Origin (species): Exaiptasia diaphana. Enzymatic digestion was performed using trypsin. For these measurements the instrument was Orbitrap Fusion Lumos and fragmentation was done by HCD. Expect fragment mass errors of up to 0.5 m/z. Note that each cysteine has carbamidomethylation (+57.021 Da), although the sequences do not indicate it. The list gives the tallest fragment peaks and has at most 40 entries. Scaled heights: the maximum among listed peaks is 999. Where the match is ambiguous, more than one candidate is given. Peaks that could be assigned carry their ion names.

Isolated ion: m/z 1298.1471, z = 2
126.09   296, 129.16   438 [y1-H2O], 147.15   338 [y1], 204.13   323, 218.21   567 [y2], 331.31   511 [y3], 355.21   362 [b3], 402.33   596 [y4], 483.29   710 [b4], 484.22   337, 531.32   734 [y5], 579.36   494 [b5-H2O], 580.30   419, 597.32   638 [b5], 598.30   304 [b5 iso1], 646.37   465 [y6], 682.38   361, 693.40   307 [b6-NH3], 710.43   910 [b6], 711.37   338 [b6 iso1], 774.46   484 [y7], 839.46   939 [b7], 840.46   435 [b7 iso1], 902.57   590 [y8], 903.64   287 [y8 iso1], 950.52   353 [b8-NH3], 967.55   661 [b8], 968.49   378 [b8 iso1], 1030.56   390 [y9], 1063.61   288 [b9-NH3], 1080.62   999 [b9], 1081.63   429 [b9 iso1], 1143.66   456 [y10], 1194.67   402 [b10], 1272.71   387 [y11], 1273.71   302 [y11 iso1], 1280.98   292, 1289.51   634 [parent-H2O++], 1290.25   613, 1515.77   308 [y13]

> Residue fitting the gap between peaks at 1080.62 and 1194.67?
Delta = 114.05; match: asparagine (N) (residue mass 114.04).

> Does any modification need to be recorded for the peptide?
Yes. To be listed: cyclisation to pyroglutamate on the N-terminus.

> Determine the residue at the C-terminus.
Lysine (K).

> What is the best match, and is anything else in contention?
1. (-17.03)-QKDKNIEQLNEELQQQDEAIAK - secure, 99%

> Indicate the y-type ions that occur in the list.
y1, y2, y3, y4, y5, y6, y7, y8, y9, y10, y11 and y13.

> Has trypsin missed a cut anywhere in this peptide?
n = 2; after K2 and K4.

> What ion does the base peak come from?
m/z 1080.62 is due to b9, that is, the first 9 residues (QKDKNIEQL), charge 1+.